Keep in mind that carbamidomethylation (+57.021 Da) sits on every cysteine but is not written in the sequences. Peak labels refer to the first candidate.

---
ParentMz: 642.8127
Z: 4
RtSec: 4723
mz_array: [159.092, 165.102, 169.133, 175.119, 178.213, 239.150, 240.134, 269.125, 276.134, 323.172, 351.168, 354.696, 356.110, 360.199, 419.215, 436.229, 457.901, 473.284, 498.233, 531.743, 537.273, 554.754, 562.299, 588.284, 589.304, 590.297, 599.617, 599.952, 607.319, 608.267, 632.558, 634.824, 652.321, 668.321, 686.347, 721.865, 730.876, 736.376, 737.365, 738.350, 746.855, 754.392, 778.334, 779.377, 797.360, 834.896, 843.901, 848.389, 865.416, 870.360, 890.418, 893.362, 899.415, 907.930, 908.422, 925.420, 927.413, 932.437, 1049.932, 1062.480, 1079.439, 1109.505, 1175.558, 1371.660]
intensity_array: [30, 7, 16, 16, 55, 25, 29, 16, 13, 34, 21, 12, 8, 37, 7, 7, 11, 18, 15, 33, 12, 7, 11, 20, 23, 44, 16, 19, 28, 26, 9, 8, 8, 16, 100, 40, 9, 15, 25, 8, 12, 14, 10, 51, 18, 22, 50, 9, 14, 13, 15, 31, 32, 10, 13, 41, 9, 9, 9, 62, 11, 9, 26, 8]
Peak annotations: y1 +R = 175.119; y4 +GGF = 436.229; y5 +T = 537.273; y6 +M = 668.321; y7 +E = 797.360; y8 +Q = 925.420; y9 +H = 1062.480; y9^2 = 531.743; y10 +I = 1175.558; y10^2 = 588.284; y12^2 +PV = 686.347; y12^3 = 457.901; y13^2 +A = 721.865; y14^2 +D = 779.377; y15^2 +E = 843.901; y16^2 +Q = 907.930; b6 = 607.319; b7 +F = 754.392; y15-H2O^2 = 834.896; y16-NH3^2 = 899.415; b2-H2O = 239.150; b2-NH3 = 240.134; b6-H2O = 589.304; b6-NH3 = 590.297; b7-H2O = 736.376; b7-NH3 = 737.365; b8-NH3 = 865.416; b10-NH3 = 1109.505; b10-H2O^2 = 554.754; internal FQ = 276.134; internal KPD(-h2o) = 323.172; internal PD(-h2o)GV = 351.168; internal PD(-h2o)GVF = 498.233
Plausible peptides:
1. QKPD(-h2o)GVFQEDAPVIHQEMTGGFR (confidence 85%)
2. something else (confidence 15%)
Formula: C113H170N32O35S | Monoisotopic mass: 2567.2227 Da | Share of listed intensity explained: 65% | Backbone bonds with an ion: 14 of 22 | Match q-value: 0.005 | Measured neutral mass: 2567.222 Da

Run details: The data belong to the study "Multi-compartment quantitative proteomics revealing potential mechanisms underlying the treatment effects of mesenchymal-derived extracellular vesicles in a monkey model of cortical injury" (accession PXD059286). Organism(s): Macaca mulatta. Experimental condition: material: depleted plasma; health: cortical injury of primary motor cortex; time: 14 days after injury (before second infusion). The proteins were cleaved with trypsin. The instrument in this experiment was Orbitrap Fusion Lumos; ions were fragmented by HCD.